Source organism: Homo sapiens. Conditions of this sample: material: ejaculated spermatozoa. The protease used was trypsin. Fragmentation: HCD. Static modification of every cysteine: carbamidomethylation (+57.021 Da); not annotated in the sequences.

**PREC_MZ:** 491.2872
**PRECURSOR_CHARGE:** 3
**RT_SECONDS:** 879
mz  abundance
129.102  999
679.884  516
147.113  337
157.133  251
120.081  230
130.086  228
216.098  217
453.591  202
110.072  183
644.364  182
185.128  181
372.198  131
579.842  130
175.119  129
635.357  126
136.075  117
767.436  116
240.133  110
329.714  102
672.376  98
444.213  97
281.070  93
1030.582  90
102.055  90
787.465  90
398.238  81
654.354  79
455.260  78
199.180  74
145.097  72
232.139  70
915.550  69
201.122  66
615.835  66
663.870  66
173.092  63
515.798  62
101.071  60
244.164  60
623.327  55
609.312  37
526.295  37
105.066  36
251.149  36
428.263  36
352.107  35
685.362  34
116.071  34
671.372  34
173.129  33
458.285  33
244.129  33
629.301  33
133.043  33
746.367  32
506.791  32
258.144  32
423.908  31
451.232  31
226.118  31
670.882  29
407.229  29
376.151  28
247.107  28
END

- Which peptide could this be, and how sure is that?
  1. LAEKDKELRLEK - secure, 99%

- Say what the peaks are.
  147.113 is y1, 329.714 is y5++, 787.465 is y6, 915.550 is y7, 458.285 is y7++, 1030.582 is y8, 515.798 is y8++, 579.842 is y9++, 644.364 is y10++, 679.884 is y11++, 453.591 is y11+++, 185.128 is b2, 129.102 is y1-H2O, 130.086 is y1-NH3, 258.144 is y2-H2O, 506.791 is y8-H2O++, 635.357 is y10-H2O++, 670.882 is y11-H2O++, 671.372 is y11-NH3++, 455.260 is b8-H2O++, 157.133 is a2, 102.055 is imm(E)